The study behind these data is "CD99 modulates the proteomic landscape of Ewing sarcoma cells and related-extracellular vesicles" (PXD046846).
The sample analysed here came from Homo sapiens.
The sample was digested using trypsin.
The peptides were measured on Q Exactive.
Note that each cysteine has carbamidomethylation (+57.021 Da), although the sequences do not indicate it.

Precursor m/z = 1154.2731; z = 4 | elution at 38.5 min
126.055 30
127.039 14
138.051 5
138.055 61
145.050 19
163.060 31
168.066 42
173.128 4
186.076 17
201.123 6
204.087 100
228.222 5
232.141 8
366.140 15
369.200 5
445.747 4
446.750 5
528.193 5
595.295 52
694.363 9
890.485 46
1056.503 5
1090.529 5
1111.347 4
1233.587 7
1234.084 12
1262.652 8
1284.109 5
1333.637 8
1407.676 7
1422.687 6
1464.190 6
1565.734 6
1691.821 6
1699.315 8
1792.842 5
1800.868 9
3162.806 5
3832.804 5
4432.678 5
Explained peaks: 232.14 y2 +GR, 369.20 y3 +H, 595.30 y5 +PE, 694.36 y6 +V, 890.49 y8 +PV, 445.75 y8(2+), 1262.65 y12, 1422.69 y13 +C, 1792.84 y16 +QEL, 1233.59 y23(2+), 1333.64 y25(2+) +TV, 1464.19 y27(2+) +NF, 201.12 b2 +SL, 173.13 a2, 138.06 HexNAc fragment, 168.07 HexNAc-2H2O, 186.08 HexNAc-H2O, 204.09 HexNAc, 366.14 HexHexNAc, 528.19 Hex2HexNAc, 1699.32 Y0(2+), 1800.87 Y1(2+), 1234.08 y23(2+) iso1
Candidates:
* SLGNVN[Glycan:HexNAc2Hex5]FTVSAEAVESQELCGSEVPVVPEHGR [90%]
Mass error: +3.2 ppm; Matched intensity: 73%; From protein: Alpha-2-macroglobulin (A2M, Q7SIH1); Protein positions: 865-896; Order not shown by the fragments: S1-L2, G3-V5, N6-F7, T8-V9, S10-S16, Q17-L19, G21-V24, P25-V26, P28-E29, G31-R32